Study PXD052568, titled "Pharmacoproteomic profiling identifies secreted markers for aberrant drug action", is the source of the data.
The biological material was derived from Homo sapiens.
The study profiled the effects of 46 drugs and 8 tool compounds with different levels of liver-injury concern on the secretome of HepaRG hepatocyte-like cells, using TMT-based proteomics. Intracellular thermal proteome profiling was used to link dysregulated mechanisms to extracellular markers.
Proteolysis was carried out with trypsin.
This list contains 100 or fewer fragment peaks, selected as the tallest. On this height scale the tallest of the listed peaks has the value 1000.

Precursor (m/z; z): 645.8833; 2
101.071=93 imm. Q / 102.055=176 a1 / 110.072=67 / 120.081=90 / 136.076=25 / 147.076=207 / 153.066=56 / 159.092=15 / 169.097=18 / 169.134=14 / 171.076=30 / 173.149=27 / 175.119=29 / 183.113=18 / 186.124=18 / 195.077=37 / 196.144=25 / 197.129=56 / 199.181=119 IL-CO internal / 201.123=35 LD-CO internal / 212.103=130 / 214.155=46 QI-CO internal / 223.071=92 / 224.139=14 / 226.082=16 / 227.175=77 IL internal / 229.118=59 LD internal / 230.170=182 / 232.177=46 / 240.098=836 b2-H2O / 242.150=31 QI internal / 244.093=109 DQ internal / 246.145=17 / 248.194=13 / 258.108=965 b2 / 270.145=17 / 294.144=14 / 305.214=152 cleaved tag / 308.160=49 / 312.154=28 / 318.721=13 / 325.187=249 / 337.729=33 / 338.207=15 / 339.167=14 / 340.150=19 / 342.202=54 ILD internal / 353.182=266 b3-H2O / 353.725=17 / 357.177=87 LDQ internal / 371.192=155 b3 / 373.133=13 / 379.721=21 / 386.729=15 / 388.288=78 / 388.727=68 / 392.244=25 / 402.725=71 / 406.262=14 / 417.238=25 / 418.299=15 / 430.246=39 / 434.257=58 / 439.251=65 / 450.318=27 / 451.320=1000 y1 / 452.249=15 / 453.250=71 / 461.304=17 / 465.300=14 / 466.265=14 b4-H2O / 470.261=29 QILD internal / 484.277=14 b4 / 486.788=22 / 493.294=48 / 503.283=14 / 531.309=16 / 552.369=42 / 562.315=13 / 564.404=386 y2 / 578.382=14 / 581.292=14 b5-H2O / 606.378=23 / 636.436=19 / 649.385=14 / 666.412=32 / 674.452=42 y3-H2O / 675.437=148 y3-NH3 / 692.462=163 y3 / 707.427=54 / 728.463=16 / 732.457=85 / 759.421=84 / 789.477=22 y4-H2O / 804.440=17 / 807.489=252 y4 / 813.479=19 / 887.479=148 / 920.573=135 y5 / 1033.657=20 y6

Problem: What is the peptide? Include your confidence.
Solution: EQILDQLK[TMTpro]
Estimated probability: 99%